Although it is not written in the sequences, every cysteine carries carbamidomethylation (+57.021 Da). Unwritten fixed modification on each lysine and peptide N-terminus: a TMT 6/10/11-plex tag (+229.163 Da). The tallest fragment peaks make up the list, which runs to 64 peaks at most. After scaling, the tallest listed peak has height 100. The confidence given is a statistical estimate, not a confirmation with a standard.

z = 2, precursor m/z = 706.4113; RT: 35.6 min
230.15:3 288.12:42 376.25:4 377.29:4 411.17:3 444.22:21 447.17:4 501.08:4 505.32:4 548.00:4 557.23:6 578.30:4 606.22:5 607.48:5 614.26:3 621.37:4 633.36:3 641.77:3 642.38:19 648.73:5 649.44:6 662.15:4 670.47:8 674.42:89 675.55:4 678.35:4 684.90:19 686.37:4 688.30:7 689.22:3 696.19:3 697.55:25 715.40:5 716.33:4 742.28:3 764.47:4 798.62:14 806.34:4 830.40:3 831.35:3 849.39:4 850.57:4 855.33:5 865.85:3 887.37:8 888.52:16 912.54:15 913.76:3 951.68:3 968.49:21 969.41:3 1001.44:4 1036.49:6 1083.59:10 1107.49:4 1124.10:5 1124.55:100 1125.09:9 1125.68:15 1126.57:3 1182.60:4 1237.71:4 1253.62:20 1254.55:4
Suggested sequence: VDILQNPDIR
Reliability: very strong
Elemental formula: C59[13C]4H107N16[15N]O19
Error: +3.3 ppm
From protein: Glutaredoxin 4 (grxD, P0AC71)
Residues: 50-59
Organism: Escherichia coli
Labelled peaks:
1124.55 b8
288.12 y2
697.55 parent-H2O^2+
444.22 b2
968.49 y8
642.38 a4
912.54 b6
798.62 b5
1083.59 y9
670.47 b4
557.23 b3
855.33 y7
1237.71 b9
1107.49 b8-NH3
742.28 y6
969.41 y8 isotope
614.26 y5

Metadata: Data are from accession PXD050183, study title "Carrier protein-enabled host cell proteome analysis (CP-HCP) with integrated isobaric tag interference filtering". The sample was sourced from Escherichia coli. Experimental condition: strain: DH5-alpha; material: cell lysate digest; medium: LB broth. The sample was digested using trypsin. MS2 spectra: CID, acquired on Orbitrap Fusion. Fragment masses are of low resolution, good to about 0.5 m/z.